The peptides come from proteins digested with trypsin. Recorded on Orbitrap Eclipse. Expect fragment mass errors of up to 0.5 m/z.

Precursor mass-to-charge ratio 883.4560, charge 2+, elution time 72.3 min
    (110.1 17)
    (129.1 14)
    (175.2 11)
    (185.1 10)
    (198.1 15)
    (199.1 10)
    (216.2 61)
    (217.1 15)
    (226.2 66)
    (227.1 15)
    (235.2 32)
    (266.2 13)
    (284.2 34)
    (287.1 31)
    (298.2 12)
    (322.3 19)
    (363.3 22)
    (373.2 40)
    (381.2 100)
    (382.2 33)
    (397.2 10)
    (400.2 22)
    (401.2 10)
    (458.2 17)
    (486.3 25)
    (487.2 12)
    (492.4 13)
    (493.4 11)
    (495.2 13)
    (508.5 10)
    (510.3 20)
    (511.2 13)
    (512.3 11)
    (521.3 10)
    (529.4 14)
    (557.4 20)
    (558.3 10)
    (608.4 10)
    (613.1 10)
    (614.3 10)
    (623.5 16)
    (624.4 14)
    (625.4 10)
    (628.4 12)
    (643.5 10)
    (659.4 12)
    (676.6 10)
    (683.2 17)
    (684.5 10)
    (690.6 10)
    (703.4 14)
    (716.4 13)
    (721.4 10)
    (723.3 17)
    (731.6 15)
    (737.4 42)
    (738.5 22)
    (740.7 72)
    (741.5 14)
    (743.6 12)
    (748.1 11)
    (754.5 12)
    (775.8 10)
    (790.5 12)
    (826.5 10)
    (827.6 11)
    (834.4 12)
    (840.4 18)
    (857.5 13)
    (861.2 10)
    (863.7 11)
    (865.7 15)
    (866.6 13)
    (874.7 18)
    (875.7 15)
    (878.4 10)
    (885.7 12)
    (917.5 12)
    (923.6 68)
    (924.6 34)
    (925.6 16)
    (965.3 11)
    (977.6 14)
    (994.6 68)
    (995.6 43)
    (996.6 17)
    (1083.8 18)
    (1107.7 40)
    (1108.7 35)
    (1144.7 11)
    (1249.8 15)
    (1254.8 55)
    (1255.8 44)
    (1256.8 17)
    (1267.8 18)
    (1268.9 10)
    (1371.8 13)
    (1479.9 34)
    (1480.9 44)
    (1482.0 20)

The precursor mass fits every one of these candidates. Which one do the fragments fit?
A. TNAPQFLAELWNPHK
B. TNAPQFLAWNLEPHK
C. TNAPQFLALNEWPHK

Final answer: B, TNAPQFLAWNLEPHK.

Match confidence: very strong
Assigned peaks: 284.2 y2, 381.2 y3, 510.3 y4, 623.5 y5, 737.4 y6, 923.6 y7, 994.6 y8, 1107.7 y9, 1254.8 y10, 1479.9 y12, 740.7 y12²⁺, 216.2 b2, 287.1 b3, 512.3 b5, 659.4 b6, 129.1 y1-H2O, 266.2 y2-H2O, 363.3 y3-H2O, 492.4 y4-H2O, 977.6 y8-NH3, 198.1 b2-H2O, 495.2 b5-NH3, 754.5 b7-H2O, 826.5 b8-NH3, 874.7 p-H2O²⁺, 110.1 imm H, 382.2 y3+i, 738.5 y6+i, 924.6 y7+i, 995.6 y8+i, 1108.7 y9+i, 1255.8 y10+i